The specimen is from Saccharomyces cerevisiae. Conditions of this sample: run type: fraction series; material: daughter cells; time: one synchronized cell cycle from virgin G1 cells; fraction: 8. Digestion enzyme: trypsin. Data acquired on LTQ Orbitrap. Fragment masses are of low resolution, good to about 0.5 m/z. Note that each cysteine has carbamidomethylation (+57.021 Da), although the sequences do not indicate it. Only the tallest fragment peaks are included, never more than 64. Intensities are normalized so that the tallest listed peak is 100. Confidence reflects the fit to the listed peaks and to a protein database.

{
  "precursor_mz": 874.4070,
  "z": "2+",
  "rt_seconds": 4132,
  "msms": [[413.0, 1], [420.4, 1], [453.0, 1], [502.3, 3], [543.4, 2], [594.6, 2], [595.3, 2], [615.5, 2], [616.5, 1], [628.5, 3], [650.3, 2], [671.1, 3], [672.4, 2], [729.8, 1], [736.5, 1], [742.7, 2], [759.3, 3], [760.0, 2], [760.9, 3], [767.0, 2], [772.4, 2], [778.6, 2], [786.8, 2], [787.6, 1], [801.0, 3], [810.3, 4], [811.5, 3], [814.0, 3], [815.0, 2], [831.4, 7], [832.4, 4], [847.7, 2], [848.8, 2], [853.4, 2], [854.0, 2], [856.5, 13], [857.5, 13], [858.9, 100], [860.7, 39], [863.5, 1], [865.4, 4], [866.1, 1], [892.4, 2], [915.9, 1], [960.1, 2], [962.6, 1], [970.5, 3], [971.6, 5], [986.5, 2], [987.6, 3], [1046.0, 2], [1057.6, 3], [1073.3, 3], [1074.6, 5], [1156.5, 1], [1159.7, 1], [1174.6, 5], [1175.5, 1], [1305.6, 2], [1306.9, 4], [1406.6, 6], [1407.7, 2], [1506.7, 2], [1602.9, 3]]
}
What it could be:
  NQVTMTSPFM[+15.9949]DAYVK | 75%
  NQVTM[+15.9949]TSPFMDAYVK | 20%
Localization is not certain.
From protein: Malate synthase 1 (MLS1, P30952); Observed mass: 1746.799 Da
Peak assignments (best match): 1073.3 [y9]; 1174.6 [y10]; 1406.6 [y12]; 858.9 [b8]; 865.4 [precursor-H2O^2]; 1175.5 [y10 isotope]; 1407.7 [y12 isotope]